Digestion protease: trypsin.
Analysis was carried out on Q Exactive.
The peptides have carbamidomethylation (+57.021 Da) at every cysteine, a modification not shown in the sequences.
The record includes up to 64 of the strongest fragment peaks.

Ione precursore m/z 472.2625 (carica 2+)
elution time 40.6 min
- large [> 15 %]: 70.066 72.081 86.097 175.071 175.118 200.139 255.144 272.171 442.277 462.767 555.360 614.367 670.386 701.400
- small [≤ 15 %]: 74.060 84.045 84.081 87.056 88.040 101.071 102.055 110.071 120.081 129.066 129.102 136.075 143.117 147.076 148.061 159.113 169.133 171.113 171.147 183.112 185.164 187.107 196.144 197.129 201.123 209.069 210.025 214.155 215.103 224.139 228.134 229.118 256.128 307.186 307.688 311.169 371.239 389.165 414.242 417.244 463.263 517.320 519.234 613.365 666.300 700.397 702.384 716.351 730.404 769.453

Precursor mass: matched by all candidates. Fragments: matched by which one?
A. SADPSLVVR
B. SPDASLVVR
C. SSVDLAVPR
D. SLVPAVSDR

Final answer: C, SSVDLAVPR. Tally of matched b and y ions: 1 for A, 1 for B, 9 for C and 2 for D.

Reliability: confident
Peak annotations:
mz,ion
175.118,y1+
272.171,y2+
371.239,y3+
442.277,y4+
555.360,y5+
670.386,y6+
769.453,y7+
175.071,b2+
389.165,b4+
255.144,y2-NH3+
256.128,b3-H2O+
147.076,a2+
143.117,AV-CO internal
159.113,SV-CO internal
169.133,VP-CO internal
171.113,AV internal
187.107,SV internal
197.129,VP internal
201.123,DL-CO internal
215.103,VD internal
229.118,DL internal
70.066,imm. P
72.081,imm. V
86.097,imm. L/I
88.040,imm. D